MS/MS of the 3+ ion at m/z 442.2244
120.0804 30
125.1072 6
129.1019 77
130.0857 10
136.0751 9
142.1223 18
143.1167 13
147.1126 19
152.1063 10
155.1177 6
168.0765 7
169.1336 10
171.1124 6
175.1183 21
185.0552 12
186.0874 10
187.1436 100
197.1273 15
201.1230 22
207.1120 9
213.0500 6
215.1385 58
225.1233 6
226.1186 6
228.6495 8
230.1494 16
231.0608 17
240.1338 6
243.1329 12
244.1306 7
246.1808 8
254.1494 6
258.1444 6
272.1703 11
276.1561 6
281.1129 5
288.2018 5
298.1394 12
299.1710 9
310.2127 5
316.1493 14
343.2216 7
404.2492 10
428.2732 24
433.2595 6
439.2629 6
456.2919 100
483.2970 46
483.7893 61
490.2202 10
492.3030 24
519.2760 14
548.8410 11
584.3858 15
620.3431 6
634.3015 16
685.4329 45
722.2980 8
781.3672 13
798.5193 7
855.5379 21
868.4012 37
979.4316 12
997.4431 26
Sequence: LTLESFDDKEK
Chance of being right: 99%
Mods: none
Molecular formula: C58H93N13O22
Cleavages seen: 9 of 10
Neutral mass: 1323.651 Da
Order not fixed by the main ion series: L1-T2
Matched peaks:
120.0804 30 "immonium F"
125.1072 6 "unknown"
129.1019 77 "y1-H2O"
130.0857 10 "y1-NH3"
136.0751 9 "unknown"
142.1223 18 "unknown"
143.1167 13 "unknown"
147.1126 19 "y1"
152.1063 10 "unknown"
155.1177 6 "unknown"
168.0765 7 "unknown"
169.1336 10 "unknown"
171.1124 6 "unknown"
175.1183 21 "unknown"
185.0552 12 "unknown"
186.0874 10 "unknown"
187.1436 100 "a2"
197.1273 15 "b2-H2O"
201.1230 22 "unknown"
207.1120 9 "unknown"
213.0500 6 "unknown"
215.1385 58 "b2"
225.1233 6 "unknown"
226.1186 6 "unknown"
228.6495 8 "unknown"
230.1494 16 "unknown"
231.0608 17 "unknown"
240.1338 6 "unknown"
243.1329 12 "unknown"
244.1306 7 "unknown"
246.1808 8 "unknown"
254.1494 6 "unknown"
258.1444 6 "y2-H2O"
272.1703 11 "unknown"
276.1561 6 "y2"
281.1129 5 "unknown"
288.2018 5 "unknown"
298.1394 12 "unknown"
299.1710 9 "unknown"
310.2127 5 "b3-H2O"
316.1493 14 "unknown"
343.2216 7 "unknown"
404.2492 10 "y3"
428.2732 24 "unknown"
433.2595 6 "unknown"
439.2629 6 "unknown"
456.2919 100 "unknown"
483.2970 46 "unknown"
483.7893 61 "unknown"
490.2202 10 "y8-H2O++"
492.3030 24 "unknown"
519.2760 14 "y4"
548.8410 11 "unknown"
584.3858 15 "unknown"
620.3431 6 "unknown"
634.3015 16 "y5"
685.4329 45 "unknown"
722.2980 8 "unknown"
781.3672 13 "y6"
798.5193 7 "unknown"
855.5379 21 "unknown"
868.4012 37 "y7"
979.4316 12 "y8-H2O"
997.4431 26 "y8"

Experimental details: Digestion was done with trypsin. Acquisition: HCD on Orbitrap Exploris 480.